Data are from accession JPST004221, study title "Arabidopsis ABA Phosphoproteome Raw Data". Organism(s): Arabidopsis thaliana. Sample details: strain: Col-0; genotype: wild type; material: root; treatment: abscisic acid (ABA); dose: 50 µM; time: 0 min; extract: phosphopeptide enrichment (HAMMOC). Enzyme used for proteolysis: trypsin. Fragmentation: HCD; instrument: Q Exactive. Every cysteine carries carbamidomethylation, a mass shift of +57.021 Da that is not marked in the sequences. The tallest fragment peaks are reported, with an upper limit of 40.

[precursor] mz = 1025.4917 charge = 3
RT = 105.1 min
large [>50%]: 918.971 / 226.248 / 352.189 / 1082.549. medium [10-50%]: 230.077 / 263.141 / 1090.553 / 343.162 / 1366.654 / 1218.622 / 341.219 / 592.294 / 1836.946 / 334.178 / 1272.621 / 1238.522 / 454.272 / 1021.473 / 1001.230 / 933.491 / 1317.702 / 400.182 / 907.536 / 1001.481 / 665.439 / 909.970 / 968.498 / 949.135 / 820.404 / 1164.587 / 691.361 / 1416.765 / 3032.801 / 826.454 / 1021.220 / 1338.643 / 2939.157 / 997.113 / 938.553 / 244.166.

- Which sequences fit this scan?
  {"NDLGMSNYPM[Oxidation]VPGHEVVGEVLEVGSDVSK": 0.95}

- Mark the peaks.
  918.97 is y18 2+, 230.08 is b2, 1090.55 is y21 2+, 343.16 is b3, 1366.65 is y26 2+, 1218.62 is y12, 592.29 is y6, 1836.95 is y18, 1272.62 is y24 2+, 1238.52 is b11, 933.49 is y9, 1317.70 is y13, 400.18 is b4, 909.97 is y18-H2O 2+, 968.50 is y19 2+, 949.14 is y27 3+, 820.40 is y8, 691.36 is y7, 1416.77 is y14